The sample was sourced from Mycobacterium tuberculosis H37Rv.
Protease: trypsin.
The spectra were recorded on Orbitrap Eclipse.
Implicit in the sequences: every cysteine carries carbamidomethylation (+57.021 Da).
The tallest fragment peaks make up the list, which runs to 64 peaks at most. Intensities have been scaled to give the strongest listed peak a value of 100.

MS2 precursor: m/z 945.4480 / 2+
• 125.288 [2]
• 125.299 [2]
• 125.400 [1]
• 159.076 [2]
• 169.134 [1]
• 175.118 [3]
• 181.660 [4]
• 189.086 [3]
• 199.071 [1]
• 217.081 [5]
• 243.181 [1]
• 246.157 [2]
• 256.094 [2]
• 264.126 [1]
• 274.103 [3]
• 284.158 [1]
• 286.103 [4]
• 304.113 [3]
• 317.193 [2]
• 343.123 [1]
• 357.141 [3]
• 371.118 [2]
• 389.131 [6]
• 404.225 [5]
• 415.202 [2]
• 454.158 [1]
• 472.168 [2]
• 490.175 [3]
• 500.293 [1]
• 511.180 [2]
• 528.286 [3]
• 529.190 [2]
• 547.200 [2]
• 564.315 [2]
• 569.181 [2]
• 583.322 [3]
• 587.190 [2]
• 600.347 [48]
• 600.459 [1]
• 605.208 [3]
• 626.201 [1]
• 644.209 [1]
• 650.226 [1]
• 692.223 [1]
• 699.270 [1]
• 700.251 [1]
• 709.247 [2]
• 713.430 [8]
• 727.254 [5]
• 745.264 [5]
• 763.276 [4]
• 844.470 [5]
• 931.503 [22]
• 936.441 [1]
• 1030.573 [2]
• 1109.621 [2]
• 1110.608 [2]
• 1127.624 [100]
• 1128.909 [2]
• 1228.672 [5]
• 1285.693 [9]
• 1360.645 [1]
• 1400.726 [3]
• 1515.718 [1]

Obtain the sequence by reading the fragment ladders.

The precursor, m/z 945.4480 with charge state 2+, has neutral mass 1888.881 Da.

y series, C-terminal end first, starting from the mass of water plus a proton (19.018):
y1 175.118: +156.100 = R
y2 246.157: +71.039 = A
y3 317.193: +71.036 = A
y4 404.225: +87.032 = S
y6 600.347: +196.122 = a gap that may be P + V (this step gives no order)
y7 713.430: +113.083 = L/I
y8 844.470: +131.040 = M
y9 931.503: +87.033 = S
y10 1030.573: +99.070 = V
y11 1127.624: +97.051 = P
y12 1228.672: +101.048 = T
y13 1285.693: +57.021 = G
y14 1400.726: +115.033 = D
End of the y ladder to MH+: 489.16 = an open gap

b series, read from the N-terminus, beginning at a proton (1.007):
b2 217.081: +216.074 = a gap that may be D + T, or E + S (this step gives no order)
b3 304.113: +87.032 = S
b 490.175: +186.062 = a gap that may be W, or A + D, or E + G (this step gives no order)
b 605.208: +115.033 = D
b 763.276: +158.068 = a gap that may be A + S, or G + T (this step gives no order)

So far the sequence reads <gap 216.074>S<gap 186.062>DGTPVSML<gap 196.122>SAAR, with masses in place of the unread parts. L is written for L/I.

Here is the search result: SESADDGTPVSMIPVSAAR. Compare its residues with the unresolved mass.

The gap of 216.074 is SE, calculated 216.075.
The gap of 186.062 is AD, calculated 186.064.
The gap of 196.122 is PV, calculated 196.121.
Calculated mass 1888.884 Da; observed 1888.881 Da.

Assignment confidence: 99%
Fragment annotation: 175.118 (y1); 246.157 (y2); 317.193 (y3); 404.225 (y4); 600.347 (y6); 713.430 (y7); 844.470 (y8); 931.503 (y9); 1030.573 (y10); 1127.624 (y11); 564.315 (y11(2+)); 1228.672 (y12); 1285.693 (y13); 1400.726 (y14); 217.081 (b2); 304.113 (b3); 490.175 (b5); 605.208 (b6); 763.276 (b8); 583.322 (y6-17); 1109.621 (y11-18); 1110.608 (y11-17); 199.071 (b2-18); 286.103 (b3-18); 357.141 (b4-18); 472.168 (b5-18); 587.190 (b6-18); 644.209 (b7-18); 745.264 (b8-18); 189.086 (a2); 936.441 (prec-18(2+)); 159.076 (internal SA); 256.094 (internal SAD-18); 274.103 (internal SAD); 284.158 (internal PVS); 389.131 (internal SADD); 415.202 (internal PVSM); 528.286 (internal PVSMI)